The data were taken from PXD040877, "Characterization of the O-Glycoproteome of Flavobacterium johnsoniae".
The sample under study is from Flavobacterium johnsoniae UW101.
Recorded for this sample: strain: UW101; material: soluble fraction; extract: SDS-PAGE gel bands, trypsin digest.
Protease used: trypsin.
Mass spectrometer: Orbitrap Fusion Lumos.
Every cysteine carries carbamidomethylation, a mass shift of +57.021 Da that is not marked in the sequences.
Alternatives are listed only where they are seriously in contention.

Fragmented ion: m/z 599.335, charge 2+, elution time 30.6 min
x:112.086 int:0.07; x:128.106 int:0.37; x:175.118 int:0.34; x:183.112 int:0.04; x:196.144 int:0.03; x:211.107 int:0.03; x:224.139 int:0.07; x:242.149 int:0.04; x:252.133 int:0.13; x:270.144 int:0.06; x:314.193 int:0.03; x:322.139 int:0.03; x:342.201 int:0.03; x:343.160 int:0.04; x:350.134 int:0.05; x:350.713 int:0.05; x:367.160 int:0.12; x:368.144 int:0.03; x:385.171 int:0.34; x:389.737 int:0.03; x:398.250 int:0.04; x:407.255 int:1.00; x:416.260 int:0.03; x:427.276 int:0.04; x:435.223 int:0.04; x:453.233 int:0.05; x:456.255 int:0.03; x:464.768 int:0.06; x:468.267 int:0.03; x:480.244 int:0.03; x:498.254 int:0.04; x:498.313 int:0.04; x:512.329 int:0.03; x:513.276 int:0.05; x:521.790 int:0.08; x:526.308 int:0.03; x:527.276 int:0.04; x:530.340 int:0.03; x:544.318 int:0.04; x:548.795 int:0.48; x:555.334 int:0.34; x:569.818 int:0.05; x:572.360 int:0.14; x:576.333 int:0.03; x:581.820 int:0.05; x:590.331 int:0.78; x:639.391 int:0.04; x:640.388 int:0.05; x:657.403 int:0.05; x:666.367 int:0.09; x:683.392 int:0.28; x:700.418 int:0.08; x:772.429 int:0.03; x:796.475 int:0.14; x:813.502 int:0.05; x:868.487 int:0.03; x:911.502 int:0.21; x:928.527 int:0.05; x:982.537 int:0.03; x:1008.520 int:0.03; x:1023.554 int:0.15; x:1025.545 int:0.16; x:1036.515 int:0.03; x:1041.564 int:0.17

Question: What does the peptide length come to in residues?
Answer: The peptide has 10 residues.

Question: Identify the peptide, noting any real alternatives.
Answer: (ac)-LNDLQGALRR
Estimated probability: 85%
Other contenders: none

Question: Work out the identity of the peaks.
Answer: imm R-NH3 = 112.086, a1 = 128.106, y1 = 175.118, a2 = 242.149, b2-H2O = 252.133, b2 = 270.144, y2-NH3 = 314.193, y6-NH3++ = 342.201, internal NDL = 343.160, y6++ = 350.713, b3-H2O = 367.160, b3-NH3 = 368.144, b3 = 385.171, internal GALR = 398.250, y7++ = 407.255, y3-NH3 = 427.276, y8-NH3++ = 456.255, y8++ = 464.768, b4-H2O = 480.244, b4 = 498.254, y4-NH3 = 498.313, y9-NH3++ = 513.276, y9++ = 521.790, y5-NH3 = 555.334, y5 = 572.360, parent-H2O++ = 590.331, y6-NH3 = 683.392, y6 = 700.418, y7-NH3 = 796.475, y7 = 813.502, y8-NH3 = 911.502, y8 = 928.527, b9 = 1023.554, y9-NH3 = 1025.545

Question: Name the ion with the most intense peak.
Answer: For m/z 407.255, the assignment is y7++: the last 7 residues (LQGALRR), charge 2+.

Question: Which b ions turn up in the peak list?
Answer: b2, b3, b4 and b9.

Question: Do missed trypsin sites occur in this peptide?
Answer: Total missed: 1 (after R9).